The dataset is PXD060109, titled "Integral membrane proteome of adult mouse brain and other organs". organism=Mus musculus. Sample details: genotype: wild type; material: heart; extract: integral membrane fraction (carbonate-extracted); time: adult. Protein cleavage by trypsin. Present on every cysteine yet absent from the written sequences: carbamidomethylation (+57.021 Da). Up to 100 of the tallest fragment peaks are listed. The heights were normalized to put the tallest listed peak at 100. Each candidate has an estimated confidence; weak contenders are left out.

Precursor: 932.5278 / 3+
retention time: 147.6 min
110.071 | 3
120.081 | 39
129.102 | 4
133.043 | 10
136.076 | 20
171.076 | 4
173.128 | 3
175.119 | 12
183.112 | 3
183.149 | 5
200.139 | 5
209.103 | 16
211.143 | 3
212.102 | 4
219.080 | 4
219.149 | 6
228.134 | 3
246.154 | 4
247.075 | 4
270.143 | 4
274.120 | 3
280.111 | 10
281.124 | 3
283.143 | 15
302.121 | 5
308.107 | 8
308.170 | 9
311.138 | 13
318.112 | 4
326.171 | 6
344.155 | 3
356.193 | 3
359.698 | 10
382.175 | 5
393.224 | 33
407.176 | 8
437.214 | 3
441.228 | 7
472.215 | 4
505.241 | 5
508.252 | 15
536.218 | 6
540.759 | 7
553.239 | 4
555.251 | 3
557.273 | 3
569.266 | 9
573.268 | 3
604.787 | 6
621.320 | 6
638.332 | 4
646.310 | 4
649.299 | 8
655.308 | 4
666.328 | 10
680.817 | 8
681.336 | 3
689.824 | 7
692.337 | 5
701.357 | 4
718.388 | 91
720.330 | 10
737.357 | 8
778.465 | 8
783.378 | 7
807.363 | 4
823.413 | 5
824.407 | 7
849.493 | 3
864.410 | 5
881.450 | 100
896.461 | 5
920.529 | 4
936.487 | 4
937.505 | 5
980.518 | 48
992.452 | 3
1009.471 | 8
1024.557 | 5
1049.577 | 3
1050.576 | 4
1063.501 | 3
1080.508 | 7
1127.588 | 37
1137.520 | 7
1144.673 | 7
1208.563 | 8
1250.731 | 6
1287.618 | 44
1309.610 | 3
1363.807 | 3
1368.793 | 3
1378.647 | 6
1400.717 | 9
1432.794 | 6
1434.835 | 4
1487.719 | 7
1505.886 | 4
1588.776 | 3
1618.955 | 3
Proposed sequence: AHVEAPIAGSMILAAILLKLGSYGMIR
Assignment confidence: 99%
Modifications: none
Chemical formula: C127H215N33O33S2
Theoretical neutral mass: 2794.5601 Da
Precursor mass error: +0.5 ppm
Intensity explained: 24%
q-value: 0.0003
Observed mass: 2794.562 Da
Residues whose order the peaks leave open: A1-H2, P6-I7, A8-I12, G21-I26
Peak labels: immonium H at 110.07; immonium Y at 136.08; y1 at 175.12; b2 at 209.10; b3 at 308.17; b7²⁺ at 359.70; b4 at 437.21; b5 at 508.25; PIAGSM internal at 557.27; b7 at 718.39; y7 at 783.38; y8 at 896.46; y9 at 1024.56; y22²⁺ at 1144.67; y11 at 1250.73; y12 at 1363.81; y13 at 1434.84; y14 at 1505.89; y15 at 1618.96
Likely co-fragmented peptide: YFAGNLASGGAAGATSLCFVYPLDFAR [z=3] - y2 at 246.15; b2 at 311.14; b3 at 382.18; y3 at 393.22; b5 at 553.24; b6 at 666.33; b7 at 737.36; y7 at 881.45; y8 at 980.52; b11 at 1009.47; b12 at 1080.51; y9 at 1127.59; b14 at 1208.56; y10 at 1287.62; b15 at 1309.61; y13 at 1588.78